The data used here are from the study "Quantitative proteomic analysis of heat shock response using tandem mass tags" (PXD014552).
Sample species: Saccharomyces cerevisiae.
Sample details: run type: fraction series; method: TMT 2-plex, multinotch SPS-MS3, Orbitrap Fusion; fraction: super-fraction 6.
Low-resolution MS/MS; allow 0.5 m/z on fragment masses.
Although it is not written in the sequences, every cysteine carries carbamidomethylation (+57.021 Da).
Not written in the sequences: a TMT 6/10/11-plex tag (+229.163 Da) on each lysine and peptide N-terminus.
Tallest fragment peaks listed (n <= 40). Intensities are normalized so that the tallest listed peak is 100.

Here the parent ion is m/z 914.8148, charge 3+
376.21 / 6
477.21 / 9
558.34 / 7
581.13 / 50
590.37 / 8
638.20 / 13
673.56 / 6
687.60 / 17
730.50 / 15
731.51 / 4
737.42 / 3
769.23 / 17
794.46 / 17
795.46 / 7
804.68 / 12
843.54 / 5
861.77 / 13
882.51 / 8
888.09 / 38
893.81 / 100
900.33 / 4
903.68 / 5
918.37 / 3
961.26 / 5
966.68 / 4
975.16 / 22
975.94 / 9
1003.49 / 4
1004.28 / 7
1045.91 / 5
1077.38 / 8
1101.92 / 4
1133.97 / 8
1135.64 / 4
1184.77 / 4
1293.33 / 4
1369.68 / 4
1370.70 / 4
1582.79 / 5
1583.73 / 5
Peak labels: 376.21 y1; 477.21 y2; 558.34 b3; 581.13 b8^2+; 590.37 y3; 638.20 b9^2+; 687.60 b10^2+; 737.42 y4; 769.23 b11^2+; 794.46 y5; 804.68 b12^2+; 861.77 b13^2+; 918.37 b14^2+; 975.16 b15^2+; 1133.97 b18^2+; 1135.64 y8; 1369.68 y10; 1370.70 y10 iso1; 1582.79 y12; 1583.73 y12 iso1
Possible identities:
1) GRDICTLDNVYANNLGM[Oxidation]LTK	0.99
Molecular formula: C111[13C]8H198N30[15N]2O37S2; Calculated monoisotopic mass: 2741.4246 Da; Error: -0.7 ppm; Share of listed intensity explained: 48%; Bonds covered: 13 of 19; Source protein: N-alpha-acetyltransferase NAT5 (NAT5, Q08689); Neutral mass: 2741.423 Da; Order not fixed by the main ion series: G1-D3, I4-D8